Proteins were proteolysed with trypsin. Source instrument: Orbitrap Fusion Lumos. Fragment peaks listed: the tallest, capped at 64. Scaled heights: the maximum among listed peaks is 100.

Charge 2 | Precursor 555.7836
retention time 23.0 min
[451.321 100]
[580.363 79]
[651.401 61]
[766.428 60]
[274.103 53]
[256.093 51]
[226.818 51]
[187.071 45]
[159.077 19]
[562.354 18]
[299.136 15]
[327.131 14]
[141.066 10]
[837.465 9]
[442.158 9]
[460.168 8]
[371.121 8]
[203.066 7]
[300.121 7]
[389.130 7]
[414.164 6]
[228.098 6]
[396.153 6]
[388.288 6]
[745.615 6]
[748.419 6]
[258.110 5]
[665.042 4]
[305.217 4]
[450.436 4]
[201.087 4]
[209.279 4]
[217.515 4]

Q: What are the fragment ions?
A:
- 451.321: y1
- 580.363: y2
- 651.401: y3
- 766.428: y4
- 837.465: y5
- 187.071: b2
- 274.103: b3
- 460.168: b5
- 562.354: y2-H2O
- 748.419: y4-H2O
- 256.093: b3-H2O
- 327.131: b4-H2O
- 442.158: b5-H2O
- 159.077: a2
- 201.087: int(AE)
- 203.066: int(DS)
- 258.110: int(ADA)
- 389.130: int(DSAD)
- 305.217: whole tag

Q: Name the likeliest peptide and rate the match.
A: ADSADAEK(tmtpro) [99%]